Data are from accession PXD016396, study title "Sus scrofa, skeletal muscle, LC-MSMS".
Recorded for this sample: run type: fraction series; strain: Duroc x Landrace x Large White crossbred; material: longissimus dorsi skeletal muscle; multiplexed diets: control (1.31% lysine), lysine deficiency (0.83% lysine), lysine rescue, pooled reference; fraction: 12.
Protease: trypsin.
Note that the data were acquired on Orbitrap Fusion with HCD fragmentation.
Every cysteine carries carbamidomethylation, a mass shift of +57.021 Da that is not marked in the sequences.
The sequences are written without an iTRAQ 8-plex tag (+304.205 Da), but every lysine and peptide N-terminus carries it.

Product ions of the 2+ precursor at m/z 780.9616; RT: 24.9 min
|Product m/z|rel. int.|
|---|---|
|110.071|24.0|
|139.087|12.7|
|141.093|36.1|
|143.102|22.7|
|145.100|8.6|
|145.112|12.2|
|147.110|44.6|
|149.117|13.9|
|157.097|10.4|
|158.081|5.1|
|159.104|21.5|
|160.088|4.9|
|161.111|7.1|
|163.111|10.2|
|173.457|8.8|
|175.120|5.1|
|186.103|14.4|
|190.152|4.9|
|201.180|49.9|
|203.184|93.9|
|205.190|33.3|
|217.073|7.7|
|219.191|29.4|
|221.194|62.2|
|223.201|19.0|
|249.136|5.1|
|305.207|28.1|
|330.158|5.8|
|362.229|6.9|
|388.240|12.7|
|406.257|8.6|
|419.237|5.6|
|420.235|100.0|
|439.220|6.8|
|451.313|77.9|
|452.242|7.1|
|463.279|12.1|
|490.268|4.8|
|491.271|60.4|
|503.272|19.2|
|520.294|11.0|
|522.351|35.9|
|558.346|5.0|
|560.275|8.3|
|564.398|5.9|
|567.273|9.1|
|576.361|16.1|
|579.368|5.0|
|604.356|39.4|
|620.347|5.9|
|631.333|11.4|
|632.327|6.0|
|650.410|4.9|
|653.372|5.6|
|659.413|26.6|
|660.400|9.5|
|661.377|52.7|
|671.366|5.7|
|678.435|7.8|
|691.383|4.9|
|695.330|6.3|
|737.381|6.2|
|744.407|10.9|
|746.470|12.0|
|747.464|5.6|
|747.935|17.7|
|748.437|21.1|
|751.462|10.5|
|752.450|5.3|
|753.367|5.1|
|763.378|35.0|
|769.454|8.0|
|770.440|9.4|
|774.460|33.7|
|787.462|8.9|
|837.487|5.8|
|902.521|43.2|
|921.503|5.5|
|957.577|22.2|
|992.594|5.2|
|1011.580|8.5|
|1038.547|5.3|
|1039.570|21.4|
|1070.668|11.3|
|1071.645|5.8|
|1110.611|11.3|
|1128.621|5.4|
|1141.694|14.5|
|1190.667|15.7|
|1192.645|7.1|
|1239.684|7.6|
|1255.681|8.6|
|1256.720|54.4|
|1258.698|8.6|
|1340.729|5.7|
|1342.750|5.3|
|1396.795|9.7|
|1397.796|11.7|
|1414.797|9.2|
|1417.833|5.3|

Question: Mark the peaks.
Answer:
imm H 110.071
intact tag 305.207
b1 420.235
y1 451.313
a2 463.279
b2 491.271
b7^2+ 520.294
y2 522.351
a3 576.361
b3 604.356
y3 659.413
b4 661.377
a5 746.470
y4-H2O 769.454
y4-NH3 770.440
b5 774.460
y4 787.462
b6 902.521
y6 957.577
a7 1011.580
b7 1039.570
y7 1070.668
b8 1110.611
y8 1141.694

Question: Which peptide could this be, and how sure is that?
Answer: DAIGIQHAK
P(correct): 99%

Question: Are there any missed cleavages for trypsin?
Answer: No missed sites.

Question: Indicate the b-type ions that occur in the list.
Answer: b1, b2, b3, b4, b5, b6, b7 and b8.

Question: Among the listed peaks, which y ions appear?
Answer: y1, y2, y3, y4, y6, y7 and y8.

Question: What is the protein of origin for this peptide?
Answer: Nebulin isoform 3 (A0A481BBQ7), residues 3718 to 3726 (other genes whose proteins hold it: 67).